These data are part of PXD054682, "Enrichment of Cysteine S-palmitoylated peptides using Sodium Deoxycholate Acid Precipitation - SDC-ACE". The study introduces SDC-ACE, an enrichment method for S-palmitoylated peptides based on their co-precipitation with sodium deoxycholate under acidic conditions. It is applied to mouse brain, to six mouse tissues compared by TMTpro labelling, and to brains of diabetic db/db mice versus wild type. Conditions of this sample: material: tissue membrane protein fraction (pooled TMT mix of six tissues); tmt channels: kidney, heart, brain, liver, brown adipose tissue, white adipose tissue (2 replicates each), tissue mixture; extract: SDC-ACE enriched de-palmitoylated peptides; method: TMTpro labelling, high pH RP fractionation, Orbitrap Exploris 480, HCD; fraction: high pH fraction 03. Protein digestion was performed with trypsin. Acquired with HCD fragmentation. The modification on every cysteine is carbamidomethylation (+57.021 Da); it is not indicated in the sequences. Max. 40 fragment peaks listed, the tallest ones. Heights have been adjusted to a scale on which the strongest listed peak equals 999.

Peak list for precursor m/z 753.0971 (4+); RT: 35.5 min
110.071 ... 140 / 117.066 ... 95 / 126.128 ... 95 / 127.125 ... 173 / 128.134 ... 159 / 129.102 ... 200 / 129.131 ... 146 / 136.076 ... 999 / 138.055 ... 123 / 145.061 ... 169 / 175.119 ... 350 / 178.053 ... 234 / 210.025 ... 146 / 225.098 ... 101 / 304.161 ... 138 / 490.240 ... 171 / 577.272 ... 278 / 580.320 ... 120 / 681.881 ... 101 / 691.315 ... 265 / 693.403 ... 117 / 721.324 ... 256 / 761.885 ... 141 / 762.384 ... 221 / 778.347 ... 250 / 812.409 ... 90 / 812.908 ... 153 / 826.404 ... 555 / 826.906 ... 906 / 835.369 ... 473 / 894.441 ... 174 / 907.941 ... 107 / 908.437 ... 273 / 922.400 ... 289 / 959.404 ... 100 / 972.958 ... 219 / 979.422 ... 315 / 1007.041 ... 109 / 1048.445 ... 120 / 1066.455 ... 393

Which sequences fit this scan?
INKSHISPSRESGEEYESGSGSNSWER
Certainty: firm
Competing matches: none

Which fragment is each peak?
m/z 175.119: y(1) +R
m/z 304.161: y(2) +E
m/z 490.240: y(3) +W
m/z 577.272: y(4) +S
m/z 691.315: y(5) +N
m/z 778.347: y(6) +S
m/z 835.369: y(7) +G
m/z 922.400: y(8) +S
m/z 979.422: y(9) +G
m/z 1066.455: y(10) +S
m/z 580.320: b(5)
m/z 693.403: b(6) +I
m/z 761.885: b(14)^2+
m/z 826.404: b(15)^2+ +E
m/z 907.941: b(16)^2+ +Y
m/z 1048.445: y(10)-H2O
m/z 117.066: SG-CO internal
m/z 145.061: SG internal
m/z 225.098: SH internal
m/z 110.071: imm H
m/z 136.076: imm Y
m/z 762.384: b(14)^2+ iso1
m/z 826.906: b(15)^2+ iso1

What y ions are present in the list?
y1, y2, y3, y4, y5, y6, y7, y8, y9 and y10.

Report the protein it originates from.
Filaggrin-2 (FLG2, Q5D862, Homo sapiens), residues 208 to 234.

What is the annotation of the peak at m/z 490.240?
Peak m/z 490.240 -> y(3): the last 3 residues (WER), charge 1+.